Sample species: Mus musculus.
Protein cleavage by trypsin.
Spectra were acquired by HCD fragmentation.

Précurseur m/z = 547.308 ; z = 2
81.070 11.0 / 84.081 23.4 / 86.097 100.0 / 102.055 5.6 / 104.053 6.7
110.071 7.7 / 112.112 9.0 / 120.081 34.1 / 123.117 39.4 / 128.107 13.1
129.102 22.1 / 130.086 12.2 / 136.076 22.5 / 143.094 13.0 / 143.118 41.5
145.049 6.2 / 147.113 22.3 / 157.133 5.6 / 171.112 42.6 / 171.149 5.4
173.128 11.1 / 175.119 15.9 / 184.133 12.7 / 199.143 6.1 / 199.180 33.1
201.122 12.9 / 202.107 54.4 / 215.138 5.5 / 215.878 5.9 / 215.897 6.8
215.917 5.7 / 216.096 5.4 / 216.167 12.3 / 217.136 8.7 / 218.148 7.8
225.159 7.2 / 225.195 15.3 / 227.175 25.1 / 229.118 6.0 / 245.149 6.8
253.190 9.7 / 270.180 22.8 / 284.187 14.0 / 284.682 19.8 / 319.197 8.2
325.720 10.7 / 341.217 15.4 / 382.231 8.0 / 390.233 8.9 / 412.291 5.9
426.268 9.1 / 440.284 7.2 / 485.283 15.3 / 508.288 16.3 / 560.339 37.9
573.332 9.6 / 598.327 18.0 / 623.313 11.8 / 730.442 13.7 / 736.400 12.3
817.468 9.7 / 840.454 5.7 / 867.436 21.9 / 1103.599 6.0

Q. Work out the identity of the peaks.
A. 175.119 [y1]; 508.288 [y4]; 623.313 [y5]; 736.400 [y6]; 867.436 [y7]; 227.175 [b2]; 199.180 [a2]; 86.097 [imm. L/I]; 104.053 [imm. M]; 136.076 [imm. Y]

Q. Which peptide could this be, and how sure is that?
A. LLMLDYGLR, near certain
Another precursor seems to contribute: GLVAVVTGGASGLGLATAK/3 at m/z 547.99, with 147.113 [y1]; 171.112 [b2]; 218.148 [y2]; 270.180 [b3]; 319.197 [y3]; 341.217 [b4]; 390.233 [y4]; 440.284 [b5]; 560.339 [y6]; 730.442 [y8]; 1103.599 [y13]